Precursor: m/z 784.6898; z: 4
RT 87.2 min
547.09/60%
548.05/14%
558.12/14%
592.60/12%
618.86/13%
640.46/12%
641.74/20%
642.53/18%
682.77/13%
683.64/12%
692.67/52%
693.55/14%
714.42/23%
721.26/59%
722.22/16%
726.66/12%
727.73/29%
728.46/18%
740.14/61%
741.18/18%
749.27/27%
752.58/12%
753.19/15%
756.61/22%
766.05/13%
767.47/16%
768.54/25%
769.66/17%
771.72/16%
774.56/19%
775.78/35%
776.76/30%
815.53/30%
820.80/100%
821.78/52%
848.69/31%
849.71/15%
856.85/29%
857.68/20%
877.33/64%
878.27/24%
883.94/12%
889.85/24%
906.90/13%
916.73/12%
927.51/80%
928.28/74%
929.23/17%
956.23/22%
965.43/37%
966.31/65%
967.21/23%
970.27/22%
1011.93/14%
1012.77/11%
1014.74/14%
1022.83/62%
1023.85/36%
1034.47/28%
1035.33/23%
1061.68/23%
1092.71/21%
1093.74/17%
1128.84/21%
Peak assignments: -
Sequence: unidentified

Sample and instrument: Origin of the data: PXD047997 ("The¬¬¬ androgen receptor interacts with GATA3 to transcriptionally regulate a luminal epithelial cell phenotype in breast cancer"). Species of origin: Homo sapiens. The sample: material: breast cancer cell line chromatin; extract: chromatin immunoprecipitation (RIME). Digest: trypsin. Setup: LTQ Orbitrap Velos, CID. Fragments were measured at unit resolution, so match them within 0.5 m/z.